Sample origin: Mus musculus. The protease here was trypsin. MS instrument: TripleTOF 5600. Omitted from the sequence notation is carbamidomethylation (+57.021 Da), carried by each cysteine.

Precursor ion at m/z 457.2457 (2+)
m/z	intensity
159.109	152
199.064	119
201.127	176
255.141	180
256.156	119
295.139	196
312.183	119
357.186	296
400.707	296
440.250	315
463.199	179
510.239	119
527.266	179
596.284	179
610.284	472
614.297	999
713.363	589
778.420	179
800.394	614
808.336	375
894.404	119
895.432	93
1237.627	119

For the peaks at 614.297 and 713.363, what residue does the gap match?
With a residue mass of 99.068, valine (V) matches the gap of 99.066.

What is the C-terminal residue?
Arginine (R).

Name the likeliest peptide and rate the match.
LSVSSQHR (prob. 0.99)

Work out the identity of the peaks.
y2 +HR (312.18), y4 +SQ (527.27), y5 +S (614.30), y6 +V (713.36), y6(2+) (357.19), y7 +S (800.39), y7(2+) (400.71), b2 +LS (201.13), y4-NH3 (510.24), y5-H2O (596.28)

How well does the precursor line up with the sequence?
The theoretical value, m/z 457.2461, yields a relative error of -1.0 ppm.

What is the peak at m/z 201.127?
Ion: b2. m/z: 201.127. Corresponds to the first 2 residues (LS), charge 1+.

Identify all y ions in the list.
y2, y4, y5, y6 and y7.

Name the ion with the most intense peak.
m/z 614.297 is due to y5, that is, the last 5 residues (SSQHR), charge 1+.